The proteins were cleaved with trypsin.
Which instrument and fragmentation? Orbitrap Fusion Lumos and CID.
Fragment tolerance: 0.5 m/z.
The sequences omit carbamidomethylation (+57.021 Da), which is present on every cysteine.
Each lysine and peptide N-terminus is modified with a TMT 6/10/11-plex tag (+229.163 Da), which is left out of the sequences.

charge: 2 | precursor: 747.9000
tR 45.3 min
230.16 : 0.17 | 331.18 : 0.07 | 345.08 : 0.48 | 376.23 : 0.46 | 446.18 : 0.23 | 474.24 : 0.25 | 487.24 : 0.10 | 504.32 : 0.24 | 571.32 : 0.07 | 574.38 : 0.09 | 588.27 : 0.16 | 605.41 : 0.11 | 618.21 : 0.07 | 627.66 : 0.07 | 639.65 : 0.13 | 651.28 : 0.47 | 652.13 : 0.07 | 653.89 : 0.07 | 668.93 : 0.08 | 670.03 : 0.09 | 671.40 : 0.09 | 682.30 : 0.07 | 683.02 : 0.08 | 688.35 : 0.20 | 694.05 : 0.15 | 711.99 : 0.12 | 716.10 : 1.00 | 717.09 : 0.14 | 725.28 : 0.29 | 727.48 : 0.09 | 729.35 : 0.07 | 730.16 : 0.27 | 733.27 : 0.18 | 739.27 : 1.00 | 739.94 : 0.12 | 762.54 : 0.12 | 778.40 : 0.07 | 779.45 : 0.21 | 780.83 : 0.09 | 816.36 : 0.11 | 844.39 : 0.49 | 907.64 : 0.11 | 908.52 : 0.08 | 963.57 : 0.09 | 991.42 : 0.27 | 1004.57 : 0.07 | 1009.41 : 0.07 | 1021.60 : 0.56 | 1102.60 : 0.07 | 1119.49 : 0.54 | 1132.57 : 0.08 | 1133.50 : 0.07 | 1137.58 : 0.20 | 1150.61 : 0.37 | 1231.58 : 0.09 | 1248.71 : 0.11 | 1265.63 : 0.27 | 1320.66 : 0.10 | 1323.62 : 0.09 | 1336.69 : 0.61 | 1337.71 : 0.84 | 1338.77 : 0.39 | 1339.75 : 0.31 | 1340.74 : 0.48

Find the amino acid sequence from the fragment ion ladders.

The precursor sits at m/z 747.9000 with charge 2+, so the neutral mass is 1493.785 Da.

y ladder as read from the C-terminus, with water plus a proton (19.018) as the base:
y1 376.23: +357.21 = K(+229.16)
y2 504.32: +128.09 = Q
y3 651.28: +146.96 = F
y4 779.45: +128.17 = Q
y5 907.64: +128.19 = Q
y6 1021.60: +113.96 = N
y7 1150.61: +129.01 = E
Delta mass, final y ion to intact peptide (MH+): 344.18 = D with the terminal +229.16

Here is the b series, read from the N-terminus and starting from a proton (1.007):
b1 345.08: +344.07 = D with the terminal +229.16
b2 474.24: +129.16 = E
b3 588.27: +114.03 = N
b5 844.39: +256.12 = possibly Q + Q
b6 991.42: +147.03 = F
b7 1119.49: +128.07 = Q
How far from the last b ion to MH+ minus water? 357.29 = K(+229.16)

The matched peptide is DENQQFQK, calculated mass 1493.788 Da.

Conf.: 0.99
Fragment ions: [(345.08, "b1"), (376.23, "y1"), (446.18, "a2"), (474.24, "b2"), (487.24, "y2-17"), (504.32, "y2"), (571.32, "b3-17"), (588.27, "b3"), (651.28, "y3"), (652.13, "y3 isotope"), (688.35, "a4"), (739.27, "precursor-18^2"), (779.45, "y4"), (816.36, "a5"), (844.39, "b5"), (907.64, "y5"), (908.52, "y5 isotope"), (991.42, "b6"), (1004.57, "y6-17"), (1021.60, "y6"), (1102.60, "b7-17"), (1119.49, "b7"), (1132.57, "y7-18"), (1150.61, "y7")]